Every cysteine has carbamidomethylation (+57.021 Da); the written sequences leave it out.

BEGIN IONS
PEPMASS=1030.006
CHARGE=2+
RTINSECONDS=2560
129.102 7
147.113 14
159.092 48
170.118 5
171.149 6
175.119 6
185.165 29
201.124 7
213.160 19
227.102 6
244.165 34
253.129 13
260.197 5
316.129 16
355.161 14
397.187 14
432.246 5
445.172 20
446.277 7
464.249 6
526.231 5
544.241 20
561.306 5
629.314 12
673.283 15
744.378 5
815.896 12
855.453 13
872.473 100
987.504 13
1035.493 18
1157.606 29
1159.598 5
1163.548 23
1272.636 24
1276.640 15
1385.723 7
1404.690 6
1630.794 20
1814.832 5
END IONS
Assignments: 159.092 imm(W) | 185.165 a2 | 1163.548 y9 | 1630.794 y13 | 213.160 b2 | 1035.493 y8 | 1276.640 y10 | 147.113 y1 | 355.161 int PEQ | 815.896 y13^2+ | 129.102 y1-H2O | 446.277 y3 | 1404.690 y11 | 561.306 y4 | 260.197 y2
Best match: VITDPEQLQTCNVDWLK
Confidence: fairly high, 90%
Close rivals: none close
PTMs: only the fixed ones
Intensity explained: 38%
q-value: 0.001
Taxon: Mus musculus
Precursor neutral mass: 2057.997 Da
Stretches of unproven order: V1-I2, T3-D4, P5-E6, T10-V13
Probably mixed in: EVWEELDGLDPNRFNPK [z=2] - 244.165 y2 | 544.241 b4 | 673.283 b5 | 872.473 y7 | 987.504 y8 | 1157.606 y10 | 1272.636 y11 | 1385.723 y12 | 1814.832 b15

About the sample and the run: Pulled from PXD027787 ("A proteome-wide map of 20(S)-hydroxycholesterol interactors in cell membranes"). The sample derives from Mus musculus. Experimental condition: strain: NIH3T3; material: cell lysate; extract: biotinylated 20(S)-hydroxycholesterol probe pulldown. Digest: trypsin. Fragmentation type: HCD.